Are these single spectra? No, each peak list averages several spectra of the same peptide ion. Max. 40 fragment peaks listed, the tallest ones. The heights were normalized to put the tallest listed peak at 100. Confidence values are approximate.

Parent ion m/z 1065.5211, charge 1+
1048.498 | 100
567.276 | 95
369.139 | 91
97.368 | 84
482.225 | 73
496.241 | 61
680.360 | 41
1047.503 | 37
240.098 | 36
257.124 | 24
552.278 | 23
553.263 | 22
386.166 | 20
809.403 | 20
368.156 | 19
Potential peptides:
1. QQEIAFSDK (prob. 0.99)
Molecular formula: C46H72N12O17
Theoretical neutral mass: 1064.5138 Da
Matched intensity: 69%
Protein match: Lysine/arginine/ornithine-binding periplasmic protein (argT, P09551)
Position in protein: 100-108
Residues whose order the peaks leave open: F6-K9
Assigned peaks: precursor-NH3 (1048.498); y5 (567.276); b4-NH3 (482.225); y4 (496.241); y6 (680.360); precursor-H2O (1047.503); b2 (257.124); b5-H2O (552.278); b5-NH3 (553.263); b3 (386.166); y7 (809.403)

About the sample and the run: Sample species: Escherichia coli. Fragmentation mode: HCD.